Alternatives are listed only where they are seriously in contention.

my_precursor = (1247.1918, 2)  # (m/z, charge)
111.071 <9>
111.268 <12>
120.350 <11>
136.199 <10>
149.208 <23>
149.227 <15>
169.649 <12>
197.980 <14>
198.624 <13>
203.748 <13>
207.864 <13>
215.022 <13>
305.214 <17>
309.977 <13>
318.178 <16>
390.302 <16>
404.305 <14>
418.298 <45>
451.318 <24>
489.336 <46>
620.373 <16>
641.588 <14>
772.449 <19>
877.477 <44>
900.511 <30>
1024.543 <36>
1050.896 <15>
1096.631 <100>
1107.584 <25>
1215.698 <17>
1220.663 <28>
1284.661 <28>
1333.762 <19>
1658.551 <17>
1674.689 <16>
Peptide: (tmtpro)-LAMQEFM(ox)ILPVGASSFK(tmtpro)
Estimated confidence: confident, 99%
Other possibilities: none in contention
Chemical formula: C102[13C]14H187N21[15N]4O30S2
Monoisotopic mass: 2492.3668 Da
Error: +0.9 ppm
Share of listed intensity explained: 61%
Cleavages seen: 10 of 16
Source protein: Beta-enolase (Eno3, P21550)
Location: 163-179
Observed mass: 2492.369 Da
Residues the ladder does not order: Q4-E5, M7-I8, P10-V11, G12-A13, S14-F16
Fragment ions: cleaved tag = 305.214, a1 = 390.302, b1 = 418.298, y1 = 451.318, b2 = 489.336, b3 = 620.373, y4 = 772.449, b5 = 877.477, y6 = 900.511, b6 = 1024.543, y8 = 1096.631, b7-CH4SO = 1107.584, b8-CH4SO = 1220.663, b8 = 1284.661

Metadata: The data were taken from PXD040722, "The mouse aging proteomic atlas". Species: Mus musculus. Recorded for this sample: strain: C57BL/6J; genotype: wild type; mixed in run: ages 6, 15, 24 and 30 months. Protease used: trypsin. Note that the instrument was Orbitrap Fusion Lumos.